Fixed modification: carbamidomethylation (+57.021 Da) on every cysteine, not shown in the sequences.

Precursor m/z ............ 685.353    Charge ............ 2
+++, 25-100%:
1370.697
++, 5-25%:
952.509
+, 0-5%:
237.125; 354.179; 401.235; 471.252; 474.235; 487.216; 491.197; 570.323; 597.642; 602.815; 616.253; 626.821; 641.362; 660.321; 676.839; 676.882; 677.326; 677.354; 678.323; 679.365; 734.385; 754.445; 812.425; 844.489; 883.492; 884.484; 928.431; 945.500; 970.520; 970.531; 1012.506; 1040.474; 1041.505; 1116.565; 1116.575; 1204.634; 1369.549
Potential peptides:
  VAAK(hib)NALESYAF: 90%
Formula: C63H96N14O20
Calculated mass: 1368.6925 Da
Observed mass: 1368.691 Da
Residues the ladder does not order: V1-N5
Ions assigned: {"952.509": "b9-H2O", "970.520": "b9", "602.815": "b11^2", "754.445": "b7", "1204.634": "b11", "570.323": "b5", "641.362": "b6", "1116.565": "b10-NH3", "237.125": "y2", "883.492": "b8", "626.821": "y11-H2O^2", "676.839": "prec-NH3^2", "616.253": "y5", "487.216": "y4"}

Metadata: Derived from Mus musculus. The sample: material: kidney. The digesting enzyme was trypsin. The data come from timsTOF Pro. These are deconvoluted peaks, so an ion of higher charge, the precursor included, can appear at its 1+ m/z.